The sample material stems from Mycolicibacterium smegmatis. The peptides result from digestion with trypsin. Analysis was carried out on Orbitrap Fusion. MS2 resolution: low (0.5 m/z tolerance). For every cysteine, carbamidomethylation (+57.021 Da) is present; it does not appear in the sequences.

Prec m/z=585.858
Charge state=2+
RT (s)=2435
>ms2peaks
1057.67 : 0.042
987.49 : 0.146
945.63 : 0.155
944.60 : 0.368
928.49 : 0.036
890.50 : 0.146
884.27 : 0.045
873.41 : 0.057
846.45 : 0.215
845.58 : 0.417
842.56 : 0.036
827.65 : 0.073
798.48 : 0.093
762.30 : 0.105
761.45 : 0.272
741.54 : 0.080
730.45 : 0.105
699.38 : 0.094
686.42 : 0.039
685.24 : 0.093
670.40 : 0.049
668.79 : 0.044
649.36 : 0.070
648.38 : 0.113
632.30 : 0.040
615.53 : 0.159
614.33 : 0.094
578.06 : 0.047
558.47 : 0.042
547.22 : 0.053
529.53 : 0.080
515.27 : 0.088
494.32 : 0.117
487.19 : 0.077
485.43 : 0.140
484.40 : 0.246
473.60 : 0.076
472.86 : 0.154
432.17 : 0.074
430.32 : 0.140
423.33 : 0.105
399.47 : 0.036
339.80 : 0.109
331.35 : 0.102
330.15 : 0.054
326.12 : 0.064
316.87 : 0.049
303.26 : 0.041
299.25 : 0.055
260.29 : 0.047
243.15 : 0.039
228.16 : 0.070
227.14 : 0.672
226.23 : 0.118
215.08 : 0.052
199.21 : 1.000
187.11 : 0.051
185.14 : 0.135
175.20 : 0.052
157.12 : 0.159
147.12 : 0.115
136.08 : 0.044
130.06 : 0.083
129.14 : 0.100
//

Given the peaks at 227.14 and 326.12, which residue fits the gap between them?
The spacing comes out at 98.98. That corresponds to valine (V), residue mass 99.07.

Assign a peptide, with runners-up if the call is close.
LLVDDGKVALK, confident, 99%

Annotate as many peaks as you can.
129.14 (y1-H2O) | 147.12 (y1) | 199.21 (a2) | 227.14 (b2) | 243.15 (y2-NH3) | 260.29 (y2) | 326.12 (b3) | 331.35 (y3) | 423.33 (b4-H2O or y8^2+) | 430.32 (y4) | 472.86 (y9^2+) | 529.53 (y10^2+) | 558.47 (y5) | 615.53 (y6) | 730.45 (y7) | 741.54 (b7) | 845.58 (y8) | 846.45 (y8 iso1) | 944.60 (y9) | 945.63 (y9 iso1) | 1057.67 (y10)

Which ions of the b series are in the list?
b2, b3 and b7.

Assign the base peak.
At m/z 199.21: a2, corresponding to the first 2 residues (LL), charge 1+, minus CO.

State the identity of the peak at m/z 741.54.
Assignment for m/z 741.54: b7, i.e. the first 7 residues (LLVDDGK), charge 1+.

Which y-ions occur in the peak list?
y1, y2, y3, y4, y5, y6, y7, y8, y9 and y10.